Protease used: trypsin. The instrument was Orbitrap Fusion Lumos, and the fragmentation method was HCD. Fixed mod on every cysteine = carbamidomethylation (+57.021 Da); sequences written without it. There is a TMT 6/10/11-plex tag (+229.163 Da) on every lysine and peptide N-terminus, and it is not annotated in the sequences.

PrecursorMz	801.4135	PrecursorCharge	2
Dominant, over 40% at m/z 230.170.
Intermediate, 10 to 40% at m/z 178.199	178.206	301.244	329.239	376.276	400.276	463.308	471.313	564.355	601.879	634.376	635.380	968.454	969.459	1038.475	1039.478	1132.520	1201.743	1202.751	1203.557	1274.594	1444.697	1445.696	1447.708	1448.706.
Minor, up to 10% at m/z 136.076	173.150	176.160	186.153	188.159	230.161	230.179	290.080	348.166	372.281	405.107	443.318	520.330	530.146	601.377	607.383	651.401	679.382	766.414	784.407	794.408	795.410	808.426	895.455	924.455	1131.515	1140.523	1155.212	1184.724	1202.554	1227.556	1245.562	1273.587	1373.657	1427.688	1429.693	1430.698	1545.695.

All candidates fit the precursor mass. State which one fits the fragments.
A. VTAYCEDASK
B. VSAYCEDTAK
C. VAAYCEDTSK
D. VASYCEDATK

Answer: C

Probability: 99%
Peak assignments:
  230.170 whole tag
  301.244 a1
  329.239 b1
  400.276 b2
  471.313 b3
  564.355 y3
  376.276 y1
  463.308 y2
  1038.475 b7
  969.459 y6 iso1
  634.376 b4
  968.454 y6
  1202.554 y8
  679.382 y4
  1273.587 y9
  808.426 y5
  794.408 b5
  1131.515 y7
  443.318 a3
  766.414 a5
  136.076 immonium Y
  372.281 a2
  405.107 int(CED)